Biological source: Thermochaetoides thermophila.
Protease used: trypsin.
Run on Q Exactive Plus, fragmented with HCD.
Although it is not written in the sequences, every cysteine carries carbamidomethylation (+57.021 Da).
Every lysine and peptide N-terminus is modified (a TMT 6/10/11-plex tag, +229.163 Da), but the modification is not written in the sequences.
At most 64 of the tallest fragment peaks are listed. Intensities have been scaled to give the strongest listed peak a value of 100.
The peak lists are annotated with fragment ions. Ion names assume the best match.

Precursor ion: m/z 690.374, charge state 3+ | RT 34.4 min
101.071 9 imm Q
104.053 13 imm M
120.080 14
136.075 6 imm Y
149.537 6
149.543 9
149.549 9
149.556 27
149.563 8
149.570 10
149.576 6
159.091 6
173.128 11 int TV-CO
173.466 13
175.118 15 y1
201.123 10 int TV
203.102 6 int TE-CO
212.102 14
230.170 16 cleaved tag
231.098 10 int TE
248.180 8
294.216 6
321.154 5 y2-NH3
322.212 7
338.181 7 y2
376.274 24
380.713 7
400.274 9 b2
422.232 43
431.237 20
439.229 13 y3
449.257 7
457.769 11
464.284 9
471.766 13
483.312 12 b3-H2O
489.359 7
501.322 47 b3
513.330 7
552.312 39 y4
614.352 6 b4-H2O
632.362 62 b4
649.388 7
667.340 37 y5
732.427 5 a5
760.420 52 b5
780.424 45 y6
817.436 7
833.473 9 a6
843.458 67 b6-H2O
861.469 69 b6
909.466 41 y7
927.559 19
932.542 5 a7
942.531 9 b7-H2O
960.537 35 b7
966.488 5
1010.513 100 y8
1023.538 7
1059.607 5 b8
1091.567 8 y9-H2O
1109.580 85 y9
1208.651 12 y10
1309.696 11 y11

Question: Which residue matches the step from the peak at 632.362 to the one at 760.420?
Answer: Spacing 128.058 -> glutamine (Q), residue mass 128.059.

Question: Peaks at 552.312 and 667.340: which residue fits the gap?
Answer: Observed difference: 115.028. Matching residue: aspartate (D). Residue mass: 115.027.

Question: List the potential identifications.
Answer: GLTMQTVVTELDLTYR, confident, 99%

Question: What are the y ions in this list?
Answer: y1, y2, y3, y4, y5, y6, y7, y8, y9, y10 and y11.

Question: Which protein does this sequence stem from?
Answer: Glucose-6-phosphate 1-dehydrogenase (CTHT_0057650, G0SCL4, Chaetomium thermophilum), residues 393 to 408.

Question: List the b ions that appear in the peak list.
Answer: b2, b3, b4, b5, b6, b7 and b8.

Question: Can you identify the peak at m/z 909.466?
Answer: At m/z 909.466: y7, corresponding to the last 7 residues (ELDLTYR), charge 1+.